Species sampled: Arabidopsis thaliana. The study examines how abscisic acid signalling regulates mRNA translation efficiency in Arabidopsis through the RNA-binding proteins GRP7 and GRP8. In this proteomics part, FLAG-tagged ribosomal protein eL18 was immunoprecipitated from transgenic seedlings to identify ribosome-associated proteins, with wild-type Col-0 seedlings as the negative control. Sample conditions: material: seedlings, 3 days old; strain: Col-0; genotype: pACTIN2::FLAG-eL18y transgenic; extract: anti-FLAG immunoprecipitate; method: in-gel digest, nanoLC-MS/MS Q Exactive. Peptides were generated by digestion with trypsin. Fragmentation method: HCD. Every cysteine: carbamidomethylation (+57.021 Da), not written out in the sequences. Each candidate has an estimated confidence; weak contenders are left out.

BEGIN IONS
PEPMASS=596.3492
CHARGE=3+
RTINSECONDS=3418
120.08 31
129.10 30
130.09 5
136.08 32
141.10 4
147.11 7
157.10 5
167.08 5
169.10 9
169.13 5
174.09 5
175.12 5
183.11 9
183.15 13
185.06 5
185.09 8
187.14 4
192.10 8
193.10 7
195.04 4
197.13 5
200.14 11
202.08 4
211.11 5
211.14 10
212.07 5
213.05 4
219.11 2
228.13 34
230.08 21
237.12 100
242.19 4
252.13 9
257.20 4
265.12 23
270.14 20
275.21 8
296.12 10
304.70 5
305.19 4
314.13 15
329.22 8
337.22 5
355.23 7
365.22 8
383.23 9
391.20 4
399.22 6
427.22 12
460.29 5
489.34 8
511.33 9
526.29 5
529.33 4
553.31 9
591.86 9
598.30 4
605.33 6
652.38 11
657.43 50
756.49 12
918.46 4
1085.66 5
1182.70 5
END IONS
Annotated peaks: y1-H2O at 129.10, y1-NH3 at 130.09, imm(Y) at 136.08, y1 at 147.11, a2 at 237.12, int PAT-H2O at 252.13, y2-H2O at 257.20, b2 at 265.12, int PAT at 270.14, y2 at 275.21, int PSE-H2O at 296.12, int PSE at 314.13, y6 2+ at 329.22, int PATL at 383.23, int YLN at 391.20, int LPSE at 427.22, y4 at 489.34, int PATLK at 511.33, int PSEIV at 526.29, y11 2+ at 591.86, b5 at 605.33, y6 at 657.43, y7 at 756.49, b8 at 918.46, y10 at 1085.66, y11 at 1182.70
Sequences that fit:
  TYLNLPSEIVPATLKK	high
Formula: C83H139N19O24 | Precursor mass error: +1.0 ppm | Bonds covered: 9 of 15 | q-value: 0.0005 | Protein: Small ribosomal subunit protein eS10y (RPS10B, Q9FFS8) | Residues: 79-94 | Precursor neutral mass: 1786.026 Da | Residues whose order the peaks leave open: T1-Y2, L3-L5, S7-E8, P11-A12, T13-L14